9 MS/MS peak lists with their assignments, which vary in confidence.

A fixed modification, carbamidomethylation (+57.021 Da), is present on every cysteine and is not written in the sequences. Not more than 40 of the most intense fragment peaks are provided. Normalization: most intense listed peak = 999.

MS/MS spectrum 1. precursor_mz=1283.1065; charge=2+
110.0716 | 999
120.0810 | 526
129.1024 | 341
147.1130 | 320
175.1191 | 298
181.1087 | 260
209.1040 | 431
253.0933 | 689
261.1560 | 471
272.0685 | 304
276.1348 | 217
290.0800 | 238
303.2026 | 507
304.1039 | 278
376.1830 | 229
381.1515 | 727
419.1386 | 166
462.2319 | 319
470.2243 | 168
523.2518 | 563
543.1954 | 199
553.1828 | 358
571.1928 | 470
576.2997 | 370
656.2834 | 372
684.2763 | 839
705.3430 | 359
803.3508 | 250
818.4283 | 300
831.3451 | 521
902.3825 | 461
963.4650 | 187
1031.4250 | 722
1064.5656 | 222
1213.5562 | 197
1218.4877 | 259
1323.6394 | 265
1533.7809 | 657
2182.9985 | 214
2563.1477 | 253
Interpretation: HDCSALFAEPIGSDFVIESADGVK via the M+1 peak
How sure: 0.99
Modified residues: only the fixed ones; Calculated monoisotopic mass: 2563.1901 Da; Backbone bonds with an ion: 13 of 23; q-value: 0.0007
Peak identities: 110.07 (imm H), 120.08 (imm F), 129.10 (y(1)-H2O+), 147.11 (y(1)+), 253.09 (b(2)+), 303.20 (y(3)+), 470.22 (internal PIGSD), 543.20 (a(5)+), 553.18 (b(5)-H2O+), 571.19 (b(5)+), 576.30 (y(6)+), 656.28 (a(6)+), 684.28 (b(6)+), 705.34 (y(7)+), 803.35 (a(7)+), 818.43 (y(8)+), 831.35 (b(7)+), 902.38 (b(8)+), 1031.43 (b(9)+), 1064.57 (y(10)+), 1323.64 (y(13)+), 1533.78 (y(15)+)

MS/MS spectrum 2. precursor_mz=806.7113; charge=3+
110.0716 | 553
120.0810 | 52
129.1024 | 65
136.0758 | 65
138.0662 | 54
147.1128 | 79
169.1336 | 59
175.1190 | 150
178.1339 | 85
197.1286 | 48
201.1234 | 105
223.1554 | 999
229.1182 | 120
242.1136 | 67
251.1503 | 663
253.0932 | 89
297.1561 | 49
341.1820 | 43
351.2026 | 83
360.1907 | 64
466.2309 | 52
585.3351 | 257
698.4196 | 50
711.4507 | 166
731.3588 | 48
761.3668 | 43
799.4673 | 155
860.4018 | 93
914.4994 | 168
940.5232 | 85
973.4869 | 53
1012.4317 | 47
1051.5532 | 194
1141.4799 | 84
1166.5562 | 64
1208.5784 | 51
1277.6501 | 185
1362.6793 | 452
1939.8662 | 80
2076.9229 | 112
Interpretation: VELHDW[Dioxidation]AEEPEHDTLPIAER
How sure: 0.85
Not ruled out: something unlisted 0.15
Modified residues: dioxidation on W6; Calculated monoisotopic mass: 2417.1135 Da; Backbone bonds with an ion: 11 of 19; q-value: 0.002
Peak identities: 110.07 (imm H), 175.12 (y(1)+), 201.12 (a(2)+), 229.12 (b(2)+), 585.34 (y(5)+), 698.42 (y(6)+), 799.47 (y(7)+), 914.50 (y(8)+), 1012.43 (b(8)+), 1051.55 (y(9)+), 1141.48 (b(9)+), 1277.65 (y(11)+), 1939.87 (y(16)+), 2076.92 (y(17)+)

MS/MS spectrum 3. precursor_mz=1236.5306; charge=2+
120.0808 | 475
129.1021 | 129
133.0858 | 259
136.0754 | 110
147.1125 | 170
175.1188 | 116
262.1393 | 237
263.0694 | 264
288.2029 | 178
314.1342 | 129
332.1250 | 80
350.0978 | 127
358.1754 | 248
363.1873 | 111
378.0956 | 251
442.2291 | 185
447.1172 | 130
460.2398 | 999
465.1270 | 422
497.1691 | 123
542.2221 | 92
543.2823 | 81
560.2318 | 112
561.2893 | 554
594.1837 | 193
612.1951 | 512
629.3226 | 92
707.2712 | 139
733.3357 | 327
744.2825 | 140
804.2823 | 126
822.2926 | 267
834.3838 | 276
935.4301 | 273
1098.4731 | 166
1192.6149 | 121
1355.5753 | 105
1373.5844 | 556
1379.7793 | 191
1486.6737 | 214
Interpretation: QVFSDM[Oxidation]DFLGW[Dioxidation]YTTGDTPTDK
How sure: 0.85
Not ruled out: something unlisted 0.15
Modified residues: oxidation on M6 and dioxidation on W11; Calculated monoisotopic mass: 2471.0475 Da; Backbone bonds with an ion: 10 of 20; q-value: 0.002
Peak identities: 120.08 (imm F), 129.10 (y(1)-H2O+), 136.08 (imm Y), 147.11 (y(1)+), 262.14 (y(2)+), 263.07 (internal DM[Oxidation]), 314.13 (internal DTP), 358.18 (b(3)-NH3+), 363.19 (y(3)+), 378.10 (internal DM[Oxidation]D), 442.23 (y(4)-H2O+), 460.24 (y(4)+), 465.13 (internal SDM[Oxidation]D), 497.17 (internal FSDM[Oxidation]), 543.28 (y(5)-H2O+), 560.23 (b(5)-NH3+), 561.29 (y(5)+), 707.27 (b(6)-NH3+), 733.34 (y(7)+), 822.29 (b(7)-NH3+), 834.38 (y(8)+), 935.43 (y(9)+), 1355.58 (y(12)-H2O+), 1373.58 (y(12)+), 1486.67 (y(13)+)

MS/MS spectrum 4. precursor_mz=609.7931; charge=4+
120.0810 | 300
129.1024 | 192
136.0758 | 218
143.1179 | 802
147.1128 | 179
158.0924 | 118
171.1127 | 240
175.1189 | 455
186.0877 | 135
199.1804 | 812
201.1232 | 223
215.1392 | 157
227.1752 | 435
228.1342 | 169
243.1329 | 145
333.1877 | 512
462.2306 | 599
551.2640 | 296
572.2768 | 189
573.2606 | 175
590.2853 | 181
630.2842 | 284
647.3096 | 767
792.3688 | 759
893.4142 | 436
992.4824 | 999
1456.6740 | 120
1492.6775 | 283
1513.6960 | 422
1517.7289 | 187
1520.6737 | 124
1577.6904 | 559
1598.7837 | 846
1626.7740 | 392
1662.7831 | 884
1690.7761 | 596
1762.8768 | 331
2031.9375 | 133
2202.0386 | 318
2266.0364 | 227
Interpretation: GLGLDENGVPIQM[Oxidation]AAGLVGQESAR with a calcium ion in place of two protons (+37.947 Da) (unlocalised)
How sure: 0.40
Not ruled out: something unlisted 0.60
Peak identities: 143.12 (a(2)+), 158.09 (y(1)-NH3+), 171.11 (b(2)+), 175.12 (y(1)+), 228.13 (b(3)+), 333.19 (y(3)+), 462.23 (y(4)+), 572.28 (y(5)-H2O+), 573.26 (y(5)-NH3+), 590.29 (y(5)+), 630.28 (y(6)-NH3+), 647.31 (y(6)+), 1456.67 (b(15)-CH4SO+), 1492.68 (a(15)+), 1513.70 (b(16)-CH4SO+), 1520.67 (b(15)+), 1577.69 (b(16)+), 1626.77 (b(17)-CH4SO+), 1662.78 (a(17)+), 1690.78 (b(17)+), 2031.94 (y(20)-CH4SO+), 2202.04 (y(22)-CH4SO+), 2266.04 (y(22)+)

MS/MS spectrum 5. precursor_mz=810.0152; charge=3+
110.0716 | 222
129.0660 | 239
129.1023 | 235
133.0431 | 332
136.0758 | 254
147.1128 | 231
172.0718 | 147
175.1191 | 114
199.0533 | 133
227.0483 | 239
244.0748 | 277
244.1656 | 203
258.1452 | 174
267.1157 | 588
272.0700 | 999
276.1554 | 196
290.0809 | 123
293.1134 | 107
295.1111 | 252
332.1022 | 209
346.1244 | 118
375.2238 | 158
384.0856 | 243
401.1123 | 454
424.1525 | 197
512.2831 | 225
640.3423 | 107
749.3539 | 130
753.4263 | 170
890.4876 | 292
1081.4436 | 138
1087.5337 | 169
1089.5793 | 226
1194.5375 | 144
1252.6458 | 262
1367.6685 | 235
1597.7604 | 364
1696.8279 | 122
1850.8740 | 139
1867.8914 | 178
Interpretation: CQ[Ammonia-loss]ECGNVTEDYAQHLQHVEK
How sure: 0.75
Not ruled out: something unlisted 0.25
Peak identities: 110.07 (imm H), 129.10 (y(1)-H2O+), 133.04 (a(1)+), 136.08 (imm Y), 147.11 (y(1)+), 172.07 (internal GN), 244.07 (a(2)+), 258.15 (y(2)-H2O+), 272.07 (b(2)+), 276.16 (y(2)+), 290.08 (internal EC), 332.10 (internal CGN), 346.12 (internal TED), 375.22 (y(3)+), 384.09 (b(3)-NH3+), 401.11 (b(3)+), 512.28 (y(4)+), 640.34 (y(5)+), 753.43 (y(6)+), 890.49 (y(7)+), 1089.58 (y(9)+), 1252.65 (y(10)+), 1367.67 (y(11)+), 1597.76 (y(13)+), 1696.83 (y(14)+), 1850.87 (y(16)-NH3+), 1867.89 (y(16)+)

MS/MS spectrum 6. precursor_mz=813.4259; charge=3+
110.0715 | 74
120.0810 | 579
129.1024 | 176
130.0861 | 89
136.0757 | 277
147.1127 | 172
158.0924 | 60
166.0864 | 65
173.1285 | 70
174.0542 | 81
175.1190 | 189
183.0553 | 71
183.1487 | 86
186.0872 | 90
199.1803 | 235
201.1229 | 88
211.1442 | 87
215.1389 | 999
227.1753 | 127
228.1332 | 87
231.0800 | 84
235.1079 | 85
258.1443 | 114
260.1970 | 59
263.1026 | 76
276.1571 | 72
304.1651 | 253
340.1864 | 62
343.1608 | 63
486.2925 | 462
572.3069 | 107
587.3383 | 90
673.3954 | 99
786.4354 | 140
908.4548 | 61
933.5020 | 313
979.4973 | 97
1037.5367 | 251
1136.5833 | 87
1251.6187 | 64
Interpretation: IW[Trp->Kynurenin]ISNGGIAEIM[Oxidation]TVFAQTPIEK
How sure: 0.40
Not ruled out: something unlisted 0.60
Peak identities: 120.08 (imm F), 129.10 (y(1)-H2O+), 130.09 (y(1)-NH3+), 147.11 (y(1)+), 228.13 (internal GGI), 258.14 (y(2)-H2O+), 276.16 (y(2)+), 304.17 (b(2)+), 340.19 (internal PIE), 486.29 (y(4)+), 587.34 (y(5)+), 786.44 (y(7)+), 933.50 (y(8)+)

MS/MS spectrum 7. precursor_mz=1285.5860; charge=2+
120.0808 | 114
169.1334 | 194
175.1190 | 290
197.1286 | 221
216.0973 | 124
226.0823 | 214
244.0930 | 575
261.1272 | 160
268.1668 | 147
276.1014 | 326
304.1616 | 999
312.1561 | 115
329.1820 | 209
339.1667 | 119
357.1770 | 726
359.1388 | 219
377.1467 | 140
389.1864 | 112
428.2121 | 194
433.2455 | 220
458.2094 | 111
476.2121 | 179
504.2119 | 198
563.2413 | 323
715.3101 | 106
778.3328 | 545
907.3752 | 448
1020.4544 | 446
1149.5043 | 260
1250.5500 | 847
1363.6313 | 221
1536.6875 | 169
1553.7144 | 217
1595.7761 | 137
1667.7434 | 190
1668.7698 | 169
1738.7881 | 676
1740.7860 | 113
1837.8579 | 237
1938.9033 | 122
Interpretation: NEIM[Oxidation]QTVANW[Trp->Kynurenin]ITELESQSGDER
How sure: 0.90
Modified residues: oxidation on M4 and oxidation to kynurenine on W10; Calculated monoisotopic mass: 2569.1602 Da; Backbone bonds with an ion: 18 of 21; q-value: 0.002
Peak identities: 175.12 (y(1)+), 216.10 (a(2)+), 226.08 (b(2)-H2O+), 244.09 (b(2)+), 261.13 (internal IM[Oxidation]), 276.10 (internal M[Oxidation]Q), 304.16 (y(2)+), 329.18 (a(3)+), 339.17 (b(3)-H2O+), 357.18 (b(3)+), 359.14 (internal M[Oxidation]QT-H2O), 377.15 (internal M[Oxidation]QT), 389.19 (internal IM[Oxidation]Q), 476.21 (y(4)+), 504.21 (b(4)+), 563.24 (y(5)+), 715.31 (b(6)-H2O+), 778.33 (y(7)+), 907.38 (y(8)+), 1020.45 (y(9)+), 1149.50 (y(10)+), 1250.55 (y(11)+), 1363.63 (y(12)+), 1536.69 (y(13)-NH3+), 1553.71 (y(13)+), 1667.74 (y(14)+), 1738.79 (y(15)+), 1837.86 (y(16)+), 1938.90 (y(17)+)

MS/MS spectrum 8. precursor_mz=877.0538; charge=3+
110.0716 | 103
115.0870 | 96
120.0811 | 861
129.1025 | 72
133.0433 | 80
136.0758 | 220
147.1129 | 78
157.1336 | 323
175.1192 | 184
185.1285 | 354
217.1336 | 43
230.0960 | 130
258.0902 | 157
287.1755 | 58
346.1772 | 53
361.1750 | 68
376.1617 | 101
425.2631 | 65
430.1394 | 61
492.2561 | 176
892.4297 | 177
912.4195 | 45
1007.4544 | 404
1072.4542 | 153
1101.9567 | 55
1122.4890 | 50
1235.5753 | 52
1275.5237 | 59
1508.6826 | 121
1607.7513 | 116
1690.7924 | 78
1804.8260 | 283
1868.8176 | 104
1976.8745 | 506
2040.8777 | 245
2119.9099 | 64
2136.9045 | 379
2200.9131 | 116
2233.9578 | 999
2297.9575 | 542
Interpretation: ALFPCGDNM[Oxidation]VCIIDDREDVW[Dioxidation]R
How sure: 0.90
Modified residues: oxidation on M9 and dioxidation on W20; Calculated monoisotopic mass: 2628.1407 Da; Backbone bonds with an ion: 13 of 20; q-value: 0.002
Peak identities: 120.08 (imm F), 133.04 (imm C(cam)), 157.13 (a(2)+), 175.12 (y(1)+), 185.13 (b(2)+), 230.10 (internal PC-CO), 258.09 (internal PC), 376.16 (y(2)-NH3+), 430.14 (internal PCGD), 492.26 (y(3)+), 892.43 (y(6)+), 1007.45 (y(7)+), 1122.49 (y(8)+), 1235.58 (y(9)+), 1508.68 (y(11)+), 1607.75 (y(12)+), 1690.79 (y(13)-CH4SO+), 1804.83 (y(14)-CH4SO+), 1868.82 (y(14)+), 1976.87 (y(16)-CH4SO+), 2040.88 (y(16)+), 2119.91 (b(18)-H2O+), 2136.90 (y(17)-CH4SO+), 2200.91 (y(17)+), 2233.96 (y(18)-CH4SO+), 2297.96 (y(18)+)

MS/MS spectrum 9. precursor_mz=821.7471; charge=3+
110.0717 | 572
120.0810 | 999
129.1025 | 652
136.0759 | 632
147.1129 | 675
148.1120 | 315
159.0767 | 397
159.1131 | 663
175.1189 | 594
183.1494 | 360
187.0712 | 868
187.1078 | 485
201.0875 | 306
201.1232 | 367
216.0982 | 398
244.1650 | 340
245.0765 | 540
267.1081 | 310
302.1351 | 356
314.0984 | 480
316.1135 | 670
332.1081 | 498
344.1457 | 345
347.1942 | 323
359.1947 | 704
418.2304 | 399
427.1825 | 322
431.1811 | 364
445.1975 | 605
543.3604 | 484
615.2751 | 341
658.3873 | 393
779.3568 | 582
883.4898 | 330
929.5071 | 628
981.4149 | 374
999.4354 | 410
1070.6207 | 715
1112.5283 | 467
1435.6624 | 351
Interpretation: [Formyl]-SDTILFHHQGGVDVGDVDALALR
How sure: 0.40
Not ruled out: something unlisted 0.60
Peak identities: 110.07 (imm H), 120.08 (imm F), 175.12 (y(1)+), 314.10 (b(3)-H2O+), 332.11 (b(3)+), 427.18 (b(4)-H2O+), 445.20 (b(4)+), 543.36 (y(5)+), 658.39 (y(6)+), 929.51 (y(9)+), 1435.66 (b(13)+)

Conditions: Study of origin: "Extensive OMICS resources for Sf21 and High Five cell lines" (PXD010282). The study covers Spodoptera frugiperda and Trichoplusia ni. The sample was digested using trypsin. The peak lists were processed by MaxQuant, which moves fragments of known charge to their 1+ m/z.